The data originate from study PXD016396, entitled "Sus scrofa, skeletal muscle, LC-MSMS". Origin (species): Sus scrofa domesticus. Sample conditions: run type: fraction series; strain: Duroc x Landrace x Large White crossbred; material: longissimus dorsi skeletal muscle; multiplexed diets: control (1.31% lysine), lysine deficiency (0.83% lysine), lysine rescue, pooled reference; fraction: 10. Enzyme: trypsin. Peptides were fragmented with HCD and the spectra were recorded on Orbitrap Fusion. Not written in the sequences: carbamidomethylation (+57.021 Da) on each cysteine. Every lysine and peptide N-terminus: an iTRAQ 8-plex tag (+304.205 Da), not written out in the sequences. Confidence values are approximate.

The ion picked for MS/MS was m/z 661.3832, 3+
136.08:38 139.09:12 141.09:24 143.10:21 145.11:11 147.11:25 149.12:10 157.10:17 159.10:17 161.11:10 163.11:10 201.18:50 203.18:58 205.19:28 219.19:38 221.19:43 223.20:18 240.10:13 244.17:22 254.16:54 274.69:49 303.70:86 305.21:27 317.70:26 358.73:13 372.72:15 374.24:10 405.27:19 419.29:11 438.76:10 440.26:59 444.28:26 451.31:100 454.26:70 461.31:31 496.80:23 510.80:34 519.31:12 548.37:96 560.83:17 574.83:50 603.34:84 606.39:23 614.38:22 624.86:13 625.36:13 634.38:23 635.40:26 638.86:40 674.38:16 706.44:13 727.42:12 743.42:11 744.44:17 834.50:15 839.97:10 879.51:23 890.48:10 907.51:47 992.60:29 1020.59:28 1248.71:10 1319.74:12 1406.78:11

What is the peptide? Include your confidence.
RPWYIQGAASPK
Match confidence: 0.99

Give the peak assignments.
{"136.08": "Y immonium", "274.69": "y2++", "372.72": "b3++", "451.31": "y1", "454.26": "b4++", "461.31": "b1", "510.80": "b5++", "548.37": "y2", "574.83": "b6++", "603.34": "b7++", "635.40": "y3", "638.86": "b8++", "674.38": "b9++", "706.44": "y4", "727.42": "b3-NH3", "744.44": "b3", "834.50": "y6", "879.51": "a4", "890.48": "b4-NH3", "907.51": "b4", "992.60": "a5", "1020.59": "b5", "1406.78": "y10-H2O"}

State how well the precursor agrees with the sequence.
Expected m/z 661.3859; deviation -4.1 ppm.